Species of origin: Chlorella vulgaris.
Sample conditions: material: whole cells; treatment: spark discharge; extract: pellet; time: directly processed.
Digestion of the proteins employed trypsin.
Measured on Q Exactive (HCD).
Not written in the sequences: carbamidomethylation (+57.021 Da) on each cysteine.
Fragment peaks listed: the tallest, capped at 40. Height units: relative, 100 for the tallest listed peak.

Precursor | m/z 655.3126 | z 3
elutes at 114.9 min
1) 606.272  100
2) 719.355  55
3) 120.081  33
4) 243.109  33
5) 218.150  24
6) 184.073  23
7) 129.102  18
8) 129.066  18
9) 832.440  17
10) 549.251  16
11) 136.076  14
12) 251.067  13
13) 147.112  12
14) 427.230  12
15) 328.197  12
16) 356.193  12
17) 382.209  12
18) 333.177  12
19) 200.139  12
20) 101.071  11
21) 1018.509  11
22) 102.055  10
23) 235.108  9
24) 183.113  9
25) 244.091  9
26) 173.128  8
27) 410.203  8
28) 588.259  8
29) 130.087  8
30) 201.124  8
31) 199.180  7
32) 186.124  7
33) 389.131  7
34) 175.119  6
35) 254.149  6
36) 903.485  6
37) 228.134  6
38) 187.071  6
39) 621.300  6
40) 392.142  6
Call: GANLAGADFEDALIGSEDAK, probability 99%
Modified residues: none | Protein: Thylakoid lumenal 17.4 kDa protein, chloroplastic (D9Q98_006787, A0A9D4TIZ2) | Location: 185-204 | Measured neutral mass: 1962.916 Da | Residues the ladder does not order: G1-A2, G6-E10, S16-E17
Peak labels:
- 606.272: y6
- 719.355: y7
- 120.081: immonium F
- 243.109: b3
- 218.150: y2
- 129.102: y1-H2O
- 129.066: b2
- 832.440: y8
- 549.251: y5
- 147.112: y1
- 427.230: b5
- 328.197: a4
- 356.193: b4
- 333.177: y3
- 200.139: y2-H2O
- 101.071: a2
- 1018.509: y10
- 102.055: immonium E
- 244.091: int GAD
- 410.203: b5-NH3
- 588.259: y6-H2O
- 130.087: y1-NH3
- 201.124: y2-NH3
- 389.131: int GSED
- 903.485: y9
- 228.134: int NL
- 187.071: int AD
- 392.142: int DFE